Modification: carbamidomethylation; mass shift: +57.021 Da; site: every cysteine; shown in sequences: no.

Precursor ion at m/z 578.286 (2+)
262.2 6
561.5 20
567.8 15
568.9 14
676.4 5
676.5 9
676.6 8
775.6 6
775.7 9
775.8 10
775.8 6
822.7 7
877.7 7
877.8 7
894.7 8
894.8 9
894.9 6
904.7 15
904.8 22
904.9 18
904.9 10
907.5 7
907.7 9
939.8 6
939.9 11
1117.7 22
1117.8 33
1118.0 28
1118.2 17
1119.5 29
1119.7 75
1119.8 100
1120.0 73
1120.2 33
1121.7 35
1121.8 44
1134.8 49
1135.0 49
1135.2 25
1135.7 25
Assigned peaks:
m/z 262.2: y(2)+ +DK
m/z 676.5: y(6)+
m/z 775.8: y(7)+ +V
m/z 904.8: y(8)+ +E
m/z 894.8: b(8)+
m/z 877.7: b(8)-NH3+
Plausible peptides: {"NHEVLSVDDK": "weak, 60%"}
Neutral mass: 1154.557 Da

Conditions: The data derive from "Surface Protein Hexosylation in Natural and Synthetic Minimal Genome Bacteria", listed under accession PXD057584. The study's record names Mycoplasmoides genitalium G37 and Mycoplasma mycoides subsp. capri str. GM12. Recorded for this sample: strain: JCVI-Syn3A; material: membrane-enriched cell fraction; genotype: synthetic minimal genome; medium: SP4 medium with 3 mg/mL maltose; time: stationary phase; extract: trypsin/Lys-C digest, C18 cleanup. Enzymatic digestion was performed using trypsin. Analysis was carried out on LTQ Orbitrap Velos Pro. Fragments were measured at unit resolution, so match them within 0.5 m/z.